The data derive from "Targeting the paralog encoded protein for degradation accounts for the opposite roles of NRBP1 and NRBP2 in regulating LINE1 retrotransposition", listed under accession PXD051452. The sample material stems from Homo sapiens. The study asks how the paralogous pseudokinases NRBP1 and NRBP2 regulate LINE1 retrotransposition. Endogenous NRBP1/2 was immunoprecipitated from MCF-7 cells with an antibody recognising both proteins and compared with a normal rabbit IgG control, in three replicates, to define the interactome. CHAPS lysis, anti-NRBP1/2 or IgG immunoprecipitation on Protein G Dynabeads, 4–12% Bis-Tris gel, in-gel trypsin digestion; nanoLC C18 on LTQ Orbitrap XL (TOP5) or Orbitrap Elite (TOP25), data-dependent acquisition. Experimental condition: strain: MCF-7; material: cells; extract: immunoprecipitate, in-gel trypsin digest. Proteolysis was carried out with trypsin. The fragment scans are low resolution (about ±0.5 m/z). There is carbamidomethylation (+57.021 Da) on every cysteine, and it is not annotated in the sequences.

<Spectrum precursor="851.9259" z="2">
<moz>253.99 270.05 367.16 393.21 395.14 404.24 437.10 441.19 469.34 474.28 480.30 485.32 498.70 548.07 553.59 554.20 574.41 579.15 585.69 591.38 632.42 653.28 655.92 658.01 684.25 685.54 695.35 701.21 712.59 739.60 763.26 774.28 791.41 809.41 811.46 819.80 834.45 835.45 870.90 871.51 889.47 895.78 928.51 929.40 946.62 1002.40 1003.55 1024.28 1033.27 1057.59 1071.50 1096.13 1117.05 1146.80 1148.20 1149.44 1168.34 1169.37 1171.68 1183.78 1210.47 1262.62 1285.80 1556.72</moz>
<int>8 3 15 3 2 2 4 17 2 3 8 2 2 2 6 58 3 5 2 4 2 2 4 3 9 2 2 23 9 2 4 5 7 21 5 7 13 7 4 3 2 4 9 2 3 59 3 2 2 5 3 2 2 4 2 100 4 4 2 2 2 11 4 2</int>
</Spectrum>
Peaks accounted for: 393.21 -> y3 +FVK, 791.41 -> y7, 1002.40 -> y9 +PN, 1149.44 -> y10 +F, 1262.62 -> y11 +I, 270.05 -> b2 +(+26)-NE, 441.19 -> b4 +GN, 554.20 -> b5 +I, 701.21 -> b6 +F, 1556.72 -> b14, 774.28 -> y7-17, 684.25 -> b6-17, 1003.55 -> y9+i
Hits:
1. (+26)-NEGNIFPNPEATFVK, probability 90%
Theoretical neutral mass: 1701.8362 Da
Mass error: +0.6 ppm
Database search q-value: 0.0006
Stretches of unproven order: N1-E2, G3-N4, P7-N8, P9-T12, F13-V14